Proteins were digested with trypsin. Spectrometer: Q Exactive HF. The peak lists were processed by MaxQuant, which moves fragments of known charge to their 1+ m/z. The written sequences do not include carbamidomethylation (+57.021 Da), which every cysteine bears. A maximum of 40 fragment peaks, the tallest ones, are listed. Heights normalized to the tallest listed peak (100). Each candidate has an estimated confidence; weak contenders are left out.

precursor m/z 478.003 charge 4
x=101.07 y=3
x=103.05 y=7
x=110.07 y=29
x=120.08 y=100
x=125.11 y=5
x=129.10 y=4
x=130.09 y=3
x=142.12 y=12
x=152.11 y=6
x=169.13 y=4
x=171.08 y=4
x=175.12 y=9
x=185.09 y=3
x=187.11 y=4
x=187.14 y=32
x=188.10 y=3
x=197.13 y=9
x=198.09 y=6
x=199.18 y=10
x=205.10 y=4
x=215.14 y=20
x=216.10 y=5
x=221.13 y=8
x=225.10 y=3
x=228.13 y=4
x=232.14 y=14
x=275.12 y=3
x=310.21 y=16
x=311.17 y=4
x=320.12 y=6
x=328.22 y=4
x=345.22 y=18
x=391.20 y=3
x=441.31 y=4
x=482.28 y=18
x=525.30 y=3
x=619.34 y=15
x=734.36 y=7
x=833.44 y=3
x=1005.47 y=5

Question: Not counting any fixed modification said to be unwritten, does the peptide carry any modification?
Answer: No, nothing to report.

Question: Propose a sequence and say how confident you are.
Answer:
1) LTLINTTFGDVDHHLGR (prob. 99%)

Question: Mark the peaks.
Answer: Imm-H 110.07; Imm-F 120.08; y1 175.12; a2 187.14; int. NT-CO 188.10; b2-H2O 197.13; int. NT-H2O 198.09; int. FG 205.10; b2 215.14; int. NT 216.10; int. IN 228.13; y2 232.14; int. HH 275.12; b3-H2O 310.21; int. FGD 320.12; b3 328.22; y3 345.22; b4 441.31; y4 482.28; y5 619.34; y6 734.36; y7 833.44

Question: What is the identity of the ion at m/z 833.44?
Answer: The identity of the m/z 833.44 peak is y7: the last 7 residues (VDHHLGR), charge 1+.

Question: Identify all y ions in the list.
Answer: y1, y2, y3, y4, y5, y6 and y7.

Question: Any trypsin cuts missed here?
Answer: None were missed.

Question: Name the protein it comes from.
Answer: Acyl-CoA dehydrogenase (H16_A1068, Q0KCR2), residues 345 to 361.